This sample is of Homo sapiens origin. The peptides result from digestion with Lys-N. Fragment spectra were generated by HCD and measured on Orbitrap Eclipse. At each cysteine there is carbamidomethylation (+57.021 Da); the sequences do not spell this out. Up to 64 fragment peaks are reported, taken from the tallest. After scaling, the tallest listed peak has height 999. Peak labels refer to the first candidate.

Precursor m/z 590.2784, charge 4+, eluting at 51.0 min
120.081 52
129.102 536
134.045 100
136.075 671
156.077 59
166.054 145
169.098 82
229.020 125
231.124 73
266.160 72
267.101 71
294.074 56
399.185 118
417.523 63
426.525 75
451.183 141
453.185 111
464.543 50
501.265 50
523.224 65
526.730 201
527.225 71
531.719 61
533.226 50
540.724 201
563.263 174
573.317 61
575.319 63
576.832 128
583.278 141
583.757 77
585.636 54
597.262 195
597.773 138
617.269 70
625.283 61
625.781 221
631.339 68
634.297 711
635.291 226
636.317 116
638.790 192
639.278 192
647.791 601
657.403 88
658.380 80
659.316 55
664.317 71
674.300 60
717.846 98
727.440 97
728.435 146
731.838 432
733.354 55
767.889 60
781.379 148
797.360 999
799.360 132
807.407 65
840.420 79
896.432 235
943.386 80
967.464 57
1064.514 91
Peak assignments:
134.045	y1
294.074	y2
563.263	y4
634.297	y5
797.360	y6
399.185	y6²⁺
896.432	y7
967.464	y8
1064.514	y9
583.278	y10²⁺
266.160	b2
943.386	b8
540.724	b9²⁺
597.262	b10²⁺
647.791	b11²⁺
464.543	b12³⁺
731.838	b13²⁺
781.379	b14²⁺
617.269	y5-NH3
531.719	b9-H2O²⁺
638.790	b11-H2O²⁺
639.278	b11-NH3²⁺
169.098	PA internal
136.075	imm. Y
Potential peptides:
#1 KHNNCMASHLTPAVYARLCD (prob. 99%)
Formula: C98H156N32O30S3; Calculated monoisotopic mass: 2357.0827 Da; Precursor mass error: +0.7 ppm; Explained intensity: 58%; Backbone bonds with an ion: 12 of 19; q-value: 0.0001; Protein match: Creatine kinase U-type, mitochondrial (CKMT1A, P12532); Location: 58-77; Measured neutral mass: 2357.084 Da; Stretches of unproven order: K1-H2, N3-S8, R17-L18